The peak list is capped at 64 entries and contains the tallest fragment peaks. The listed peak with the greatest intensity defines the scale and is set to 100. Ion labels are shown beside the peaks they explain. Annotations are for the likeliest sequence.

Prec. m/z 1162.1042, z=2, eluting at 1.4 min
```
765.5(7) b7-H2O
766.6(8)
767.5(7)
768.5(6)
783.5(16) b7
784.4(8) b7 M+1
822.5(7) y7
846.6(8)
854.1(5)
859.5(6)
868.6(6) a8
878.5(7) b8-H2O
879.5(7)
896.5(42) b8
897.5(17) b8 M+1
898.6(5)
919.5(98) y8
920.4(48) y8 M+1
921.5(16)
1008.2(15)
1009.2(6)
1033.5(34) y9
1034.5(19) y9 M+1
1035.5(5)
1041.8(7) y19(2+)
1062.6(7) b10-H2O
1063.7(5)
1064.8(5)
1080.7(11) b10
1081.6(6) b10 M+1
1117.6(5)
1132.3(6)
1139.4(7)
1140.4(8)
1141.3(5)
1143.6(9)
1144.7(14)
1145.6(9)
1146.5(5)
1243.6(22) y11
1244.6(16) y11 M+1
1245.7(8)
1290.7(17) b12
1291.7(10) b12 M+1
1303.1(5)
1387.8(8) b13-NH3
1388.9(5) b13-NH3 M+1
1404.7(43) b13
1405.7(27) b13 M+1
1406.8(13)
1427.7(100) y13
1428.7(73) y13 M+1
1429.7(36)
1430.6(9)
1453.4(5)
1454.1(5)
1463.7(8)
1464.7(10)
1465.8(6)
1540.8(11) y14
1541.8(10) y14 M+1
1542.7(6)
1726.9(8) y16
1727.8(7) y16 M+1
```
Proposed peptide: IQLLEGELPSPINPPSGC[Carbamidomethyl]VFR (0.90)
PTMs: carbamidomethylation on C18 | Explained intensity: 71% | Neutral mass: 2322.194 Da | Order not shown by the fragments: I1-Q2, L3-E5, G6-E7, P9-S10, P11-I12, P15-R21

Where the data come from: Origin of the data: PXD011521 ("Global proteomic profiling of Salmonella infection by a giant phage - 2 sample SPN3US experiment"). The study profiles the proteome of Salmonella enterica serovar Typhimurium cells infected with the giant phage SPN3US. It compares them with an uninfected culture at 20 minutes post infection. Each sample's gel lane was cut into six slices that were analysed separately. Digest: trypsin. Data acquired on LTQ Orbitrap Velos. Fragment masses are of low resolution, good to about 0.5 m/z.